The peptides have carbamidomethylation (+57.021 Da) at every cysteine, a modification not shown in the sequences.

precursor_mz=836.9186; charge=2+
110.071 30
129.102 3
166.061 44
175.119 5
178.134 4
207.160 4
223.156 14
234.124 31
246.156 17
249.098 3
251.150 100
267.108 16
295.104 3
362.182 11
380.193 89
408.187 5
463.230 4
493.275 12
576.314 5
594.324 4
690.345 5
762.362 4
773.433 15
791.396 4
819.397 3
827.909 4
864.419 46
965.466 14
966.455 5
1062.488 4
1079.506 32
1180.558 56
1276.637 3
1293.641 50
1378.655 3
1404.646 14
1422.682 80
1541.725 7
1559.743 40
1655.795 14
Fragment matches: 175.119 -> y1 +R | 246.156 -> y2 +A | 864.419 -> y7 | 965.466 -> y8 +T | 1079.506 -> y9 +N | 1180.558 -> y10 +T | 1293.641 -> y11 +L | 1422.682 -> y12 +E | 1559.743 -> y13 +H | 251.150 -> b2 +IH | 380.193 -> b3 +E | 493.275 -> b4 +L | 594.324 -> b5 +T | 1062.488 -> y9-NH3 | 1541.725 -> y13-H2O | 362.182 -> b3-H2O | 576.314 -> b5-H2O | 791.396 -> b7-H2O | 223.156 -> a2 | 827.909 -> parent-H2O^2+ | 249.098 -> int. HE-H2O | 267.108 -> int. HE | 110.071 -> imm. H
Plausible peptides:
  IHELTNTPTQYEAR [near certain, 99%]
Formula: C72H113N21O25
Share of listed intensity explained: 80%
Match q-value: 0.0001

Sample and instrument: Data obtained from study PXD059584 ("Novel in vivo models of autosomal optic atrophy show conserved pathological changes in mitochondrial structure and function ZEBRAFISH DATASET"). Sample from Danio rerio. Sample details: material: larval heads. enzyme=trypsin. Spectra from Q Exactive. Fragment peaks have been charge-reduced to 1+ wherever their charge could be determined.